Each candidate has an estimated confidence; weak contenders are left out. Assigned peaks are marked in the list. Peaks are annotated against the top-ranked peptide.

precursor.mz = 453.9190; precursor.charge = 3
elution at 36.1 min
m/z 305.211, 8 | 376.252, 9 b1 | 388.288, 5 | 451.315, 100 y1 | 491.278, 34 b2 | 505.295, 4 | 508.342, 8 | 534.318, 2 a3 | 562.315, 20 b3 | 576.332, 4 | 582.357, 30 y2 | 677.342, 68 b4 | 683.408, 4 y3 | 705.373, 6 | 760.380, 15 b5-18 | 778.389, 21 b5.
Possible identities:
  [+304.2071]-ADADTMK[+304.2071] (0.99)
Formula: C45[13C]14H100N10[15N]4O19S; Theoretical neutral mass: 1358.7361 Da; Explained intensity: 90%; Backbone bonds with an ion: 6 of 6; From protein: Matrix metalloproteinase-14 (MMP14, P50281); Protein positions: 80-86; Organism: Homo sapiens; Stretches of unproven order: none

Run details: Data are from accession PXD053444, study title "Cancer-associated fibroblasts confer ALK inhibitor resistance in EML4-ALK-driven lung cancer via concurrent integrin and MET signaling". The sample comes from Homo sapiens. Experimental condition: run type: fraction series; extract: whole proteome (no phospho-enrichment); tmt channels: vehicle (DMSO) or ALK inhibitor (AL1), monoculture or coculture with fibroblasts, 4 replicates each; fraction: 09. Digestion protease: trypsin. Run on Q Exactive.